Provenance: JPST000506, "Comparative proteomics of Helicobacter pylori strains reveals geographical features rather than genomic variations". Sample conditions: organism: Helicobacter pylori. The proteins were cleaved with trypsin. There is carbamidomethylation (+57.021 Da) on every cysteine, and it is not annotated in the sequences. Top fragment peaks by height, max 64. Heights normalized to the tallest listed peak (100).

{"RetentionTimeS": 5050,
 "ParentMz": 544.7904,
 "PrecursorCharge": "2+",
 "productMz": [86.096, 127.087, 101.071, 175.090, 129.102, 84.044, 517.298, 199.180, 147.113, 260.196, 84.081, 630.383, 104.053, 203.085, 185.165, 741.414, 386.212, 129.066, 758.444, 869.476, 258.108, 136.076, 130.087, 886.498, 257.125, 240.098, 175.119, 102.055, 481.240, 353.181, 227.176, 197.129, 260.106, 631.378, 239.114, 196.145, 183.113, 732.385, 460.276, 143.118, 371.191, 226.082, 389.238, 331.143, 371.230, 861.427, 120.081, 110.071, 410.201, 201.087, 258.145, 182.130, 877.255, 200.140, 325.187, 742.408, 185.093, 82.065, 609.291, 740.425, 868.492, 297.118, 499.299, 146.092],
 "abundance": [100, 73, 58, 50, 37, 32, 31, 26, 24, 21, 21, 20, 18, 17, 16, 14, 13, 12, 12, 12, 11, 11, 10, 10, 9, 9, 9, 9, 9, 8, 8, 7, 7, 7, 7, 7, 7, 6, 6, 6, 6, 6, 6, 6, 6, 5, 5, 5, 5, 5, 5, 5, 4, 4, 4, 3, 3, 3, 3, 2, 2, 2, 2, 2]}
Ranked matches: {"AMQQLGAEIK": "99%"}
Calculated mass: 1087.5696 Da
Explained intensity: 67%
Bonds covered: 8 of 9
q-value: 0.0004
Source protein: UDP-N-acetylglucosamine 1-carboxyvinyltransferase (murA, Q9ZLI6)
Peak assignments: imm. L/I = 86.10, imm. Q = 101.07, a2 = 175.09, y1-H2O = 129.10, imm. E-H2O = 84.04, y5 = 517.30, y1 = 147.11, y2 = 260.20, imm. K-NH3 = 84.08, y6 = 630.38, imm. M = 104.05, b2 = 203.09, y7-NH3 = 741.41, internal GA = 129.07, y7 = 758.44, y8-NH3 = 869.48, internal GAE = 258.11, y1-NH3 = 130.09, y8 = 886.50, internal QQ = 257.13, internal GAE-H2O = 240.10, imm. E = 102.06, internal MQ = 260.11, y4 = 460.28, internal LGAE = 371.19, y3 = 389.24, b3 = 331.14, y3-H2O = 371.23, internal AE = 201.09, y7-H2O = 740.43, y8-H2O = 868.49